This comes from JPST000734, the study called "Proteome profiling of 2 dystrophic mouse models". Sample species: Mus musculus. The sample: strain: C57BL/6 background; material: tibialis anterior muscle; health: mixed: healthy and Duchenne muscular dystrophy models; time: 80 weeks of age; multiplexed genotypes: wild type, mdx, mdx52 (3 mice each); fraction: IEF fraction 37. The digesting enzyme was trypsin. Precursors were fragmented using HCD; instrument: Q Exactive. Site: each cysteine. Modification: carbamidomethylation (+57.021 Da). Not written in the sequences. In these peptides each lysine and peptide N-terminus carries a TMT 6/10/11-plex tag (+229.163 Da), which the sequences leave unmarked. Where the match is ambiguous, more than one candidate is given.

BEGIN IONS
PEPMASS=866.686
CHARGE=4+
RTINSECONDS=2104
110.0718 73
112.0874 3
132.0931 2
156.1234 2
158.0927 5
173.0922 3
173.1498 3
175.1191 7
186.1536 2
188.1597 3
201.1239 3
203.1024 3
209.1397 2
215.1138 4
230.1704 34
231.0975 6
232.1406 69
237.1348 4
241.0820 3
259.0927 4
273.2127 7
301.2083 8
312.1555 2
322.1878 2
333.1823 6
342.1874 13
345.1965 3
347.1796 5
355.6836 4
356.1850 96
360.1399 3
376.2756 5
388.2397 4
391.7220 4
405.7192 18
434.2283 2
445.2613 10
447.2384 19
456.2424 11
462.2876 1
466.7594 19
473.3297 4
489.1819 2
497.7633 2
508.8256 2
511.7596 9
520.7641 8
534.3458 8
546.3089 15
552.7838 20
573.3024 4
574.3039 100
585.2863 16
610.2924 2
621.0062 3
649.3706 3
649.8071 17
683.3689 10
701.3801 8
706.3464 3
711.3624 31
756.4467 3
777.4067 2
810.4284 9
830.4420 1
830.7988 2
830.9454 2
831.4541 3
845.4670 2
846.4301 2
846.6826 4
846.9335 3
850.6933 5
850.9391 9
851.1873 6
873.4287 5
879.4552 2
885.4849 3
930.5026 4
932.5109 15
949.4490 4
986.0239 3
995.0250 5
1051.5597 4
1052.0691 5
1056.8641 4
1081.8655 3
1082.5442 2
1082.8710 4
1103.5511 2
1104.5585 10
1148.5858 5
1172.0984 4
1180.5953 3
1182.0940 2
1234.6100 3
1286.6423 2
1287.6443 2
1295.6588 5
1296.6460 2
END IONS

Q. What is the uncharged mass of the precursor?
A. Mass (neutral) 3462.715 Da, computed as (m/z − 1.00728) × 4.

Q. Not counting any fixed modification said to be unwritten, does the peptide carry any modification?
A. Yes. What should be reported: oxidation on M15.

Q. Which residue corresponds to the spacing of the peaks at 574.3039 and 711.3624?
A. The residue mass of histidine (H) is 137.0589, which matches the gap of 137.0585.

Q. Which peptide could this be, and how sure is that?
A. ASGEHVTEEEIESLM[+15.9949]KDGDKNNDGR
Reliability: almost certain
Alternative assignments: none

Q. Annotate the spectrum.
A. [(110.0718, "immonium H"), (112.0874, "immonium R-NH3"), (158.0927, "y1-NH3"), (175.1191, "y1"), (201.1239, "internal VT"), (203.1024, "internal TE-CO"), (209.1397, "internal HV-CO"), (215.1138, "y2-NH3"), (230.1704, "whole tag"), (231.0975, "internal TE"), (232.1406, "y2"), (237.1348, "internal HV"), (241.0820, "internal EE-H2O"), (259.0927, "internal EE"), (273.2127, "a1"), (301.2083, "b1"), (347.1796, "b5-H2O++"), (356.1850, "b5++"), (360.1399, "internal TEE"), (388.2397, "b2"), (405.7192, "b6++"), (445.2613, "b3"), (447.2384, "b7-H2O++"), (456.2424, "b7++"), (466.7594, "y6++"), (489.1819, "internal TEEE"), (511.7596, "b8-H2O++"), (520.7641, "b8++"), (546.3089, "a4"), (552.7838, "y8++"), (574.3039, "b4"), (585.2863, "b9++"), (610.2924, "y9++"), (649.8071, "b10++"), (683.3689, "a5"), (701.3801, "internal DKNN"), (706.3464, "b11++"), (711.3624, "b5"), (810.4284, "b6"), (932.5109, "y6"), (1104.5585, "y8"), (1180.5953, "b17++")]

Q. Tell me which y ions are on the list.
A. y1, y2, y6, y8 and y9.

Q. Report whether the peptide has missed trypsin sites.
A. 2, namely after K16 and K20.

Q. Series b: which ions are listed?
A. b1, b2, b3, b4, b5, b6, b7, b8, b9, b10, b11 and b17.